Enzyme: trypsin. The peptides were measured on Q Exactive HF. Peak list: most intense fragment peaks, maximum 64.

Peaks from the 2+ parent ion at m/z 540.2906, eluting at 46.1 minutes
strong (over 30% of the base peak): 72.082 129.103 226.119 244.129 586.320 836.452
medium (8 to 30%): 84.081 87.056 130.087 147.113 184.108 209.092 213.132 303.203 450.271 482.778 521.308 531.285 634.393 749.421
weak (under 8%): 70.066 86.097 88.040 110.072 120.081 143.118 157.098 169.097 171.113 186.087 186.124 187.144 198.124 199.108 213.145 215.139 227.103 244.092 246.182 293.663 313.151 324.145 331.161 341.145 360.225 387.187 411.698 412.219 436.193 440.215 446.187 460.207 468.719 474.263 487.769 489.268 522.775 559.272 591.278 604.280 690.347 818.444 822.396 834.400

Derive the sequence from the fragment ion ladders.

From precursor m/z 540.2906 and charge 2+, the neutral mass comes to 1078.567 Da.

Reading from the C-terminal end, the y series starts at water plus a proton (19.018):
y1 147.113: +128.095 = K
y2 246.182: +99.069 = V
y3 303.203: +57.021 = G
y4 450.271: +147.068 = F
y5 521.308: +71.037 = A
y6 634.393: +113.085 = L/I
y7 749.421: +115.028 = D
y8 836.452: +87.031 = S
Gap between the last y ion and the whole peptide (MH+): 243.12 = a gap that fits D + K, or R + S (order open)

b series, read from the N-terminus, beginning at a proton (1.007):
b2 244.129: +243.122 = a gap that fits D + K, or R + S (order open)
b3 331.161: +87.032 = S
b4 446.187: +115.026 = D
b5 559.272: +113.085 = L/I
b? 834.400: +275.128 = a gap that fits F + Q, or K + M(+15.99) (order open)
What is left from the last b ion to MH+ less water: 227.16 = a gap that fits K + V (order open)

Together the steps give <gap 243.122>SDLAFGVK, with each open stretch written as its mass. Each L may be isoleucine.

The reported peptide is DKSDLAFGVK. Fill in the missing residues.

243.122 Da is DK, whose residues add up to 243.122.
Calculated mass 1078.566 Da; observed 1078.567 Da.

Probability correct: 0.99
Fragment annotation:
72.08	imm(V)
84.08	imm(K-NH3)
86.10	imm(L/I)
88.04	a1
120.08	imm(F)
129.10	y1-H2O
130.09	y1-NH3
147.11	y1
157.10	int GV
226.12	b2-H2O
227.10	b2-NH3
244.13	b2
246.18	y2
303.20	y3
313.15	b3-H2O
331.16	b3
387.19	int SDLA
446.19	b4
450.27	y4
474.26	y9-NH3++
482.78	y9++
521.31	y5
531.29	precursor-H2O++
559.27	b5
634.39	y6
749.42	y7
818.44	y8-H2O
834.40	b8
836.45	y8